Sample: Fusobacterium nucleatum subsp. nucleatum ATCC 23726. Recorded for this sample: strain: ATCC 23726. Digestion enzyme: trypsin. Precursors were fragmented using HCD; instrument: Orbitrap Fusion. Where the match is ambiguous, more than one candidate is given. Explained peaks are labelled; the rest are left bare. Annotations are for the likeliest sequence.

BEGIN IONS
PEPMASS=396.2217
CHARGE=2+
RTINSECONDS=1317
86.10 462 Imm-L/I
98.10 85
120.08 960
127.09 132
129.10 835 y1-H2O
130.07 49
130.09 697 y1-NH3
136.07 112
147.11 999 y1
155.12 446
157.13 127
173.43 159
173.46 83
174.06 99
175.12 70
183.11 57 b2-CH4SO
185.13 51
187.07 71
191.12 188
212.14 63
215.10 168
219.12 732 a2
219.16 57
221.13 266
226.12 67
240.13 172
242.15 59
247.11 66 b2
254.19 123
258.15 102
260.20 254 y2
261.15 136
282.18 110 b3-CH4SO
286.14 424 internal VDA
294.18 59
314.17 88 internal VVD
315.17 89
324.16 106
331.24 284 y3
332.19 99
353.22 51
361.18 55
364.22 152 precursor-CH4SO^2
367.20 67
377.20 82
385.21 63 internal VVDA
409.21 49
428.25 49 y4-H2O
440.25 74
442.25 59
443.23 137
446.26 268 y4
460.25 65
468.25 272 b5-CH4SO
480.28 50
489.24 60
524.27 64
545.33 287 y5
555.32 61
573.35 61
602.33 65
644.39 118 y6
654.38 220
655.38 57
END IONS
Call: M(ox)VVDALK (0.99)
Modified residues: oxidation on M1
Monoisotopic mass: 790.4259 Da
Mass error: +3.7 ppm
Bonds covered: 6 of 6
Measured neutral mass: 790.429 Da
Order taken from the database: none